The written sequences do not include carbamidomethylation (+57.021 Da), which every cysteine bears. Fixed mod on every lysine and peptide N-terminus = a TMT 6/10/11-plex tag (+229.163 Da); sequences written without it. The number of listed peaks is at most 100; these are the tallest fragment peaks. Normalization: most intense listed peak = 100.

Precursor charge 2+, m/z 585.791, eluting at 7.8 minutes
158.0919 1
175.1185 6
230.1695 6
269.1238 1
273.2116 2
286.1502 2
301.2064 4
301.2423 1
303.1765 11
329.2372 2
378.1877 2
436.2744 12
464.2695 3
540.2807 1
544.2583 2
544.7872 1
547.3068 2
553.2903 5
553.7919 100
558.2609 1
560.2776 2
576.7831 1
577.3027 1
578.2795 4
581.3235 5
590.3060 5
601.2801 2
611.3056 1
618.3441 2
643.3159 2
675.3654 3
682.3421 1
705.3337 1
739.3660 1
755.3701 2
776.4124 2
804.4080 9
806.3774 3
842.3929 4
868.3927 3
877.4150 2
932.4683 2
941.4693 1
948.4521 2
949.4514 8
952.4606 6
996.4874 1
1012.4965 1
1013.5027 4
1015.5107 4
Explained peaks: 158.0919 is y1-NH3, 175.1185 is y1, 230.1695 is tag ion, 273.2116 is a1, 286.1502 is y2-NH3, 301.2064 is b1, 303.1765 is y2, 436.2744 is a2, 464.2695 is b2, 547.3068 is b3-CH4SO, 553.7919 is precursor-CH4SO++, 560.2776 is y5, 576.7831 is precursor-H2O++, 611.3056 is b3, 618.3441 is b4-CH4SO, 643.3159 is y6-CH4SO, 675.3654 is b5-CH4SO, 682.3421 is b4, 739.3660 is b5, 804.4080 is b6-CH4SO, 806.3774 is y7-CH4SO, 932.4683 is b7-CH4SO
Proposed peptide: AYM[+15.9949]AGEQR (very strong)
Modified residues: oxidation on M3; Molecular formula: C46[13C]4H80N13[15N]O16S; Calculated mass: 1169.5702 Da; Bonds covered: 7 of 7; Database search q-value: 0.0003; Protein match: NmrA-like domain-containing protein (CTHT_0072310, G0SFV9); Protein's organism: Chaetomium thermophilum; Measured neutral mass: 1169.567 Da; Residues whose order the peaks leave open: none

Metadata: Species of origin: Thermochaetoides thermophila. The study asks how the thermophilic fungus Chaetomium thermophilum adapts to high temperature. Mycelia grown for 3 days at the minimum, optimum and maximum growth temperatures (30, 50 and 55 °C) were compared by TMT-labelled quantitative proteomics and HILIC-enriched N-glycoproteomics. Sample conditions: strain: CGMCC 3.17990; material: mycelium; medium: CCM medium; time: 3 days growth; temperature: 30, 50 and 55 °C mixed in one TMT set; fraction: 17. The digestion used trypsin. The spectra come from Q Exactive Plus, and fragmentation was by HCD.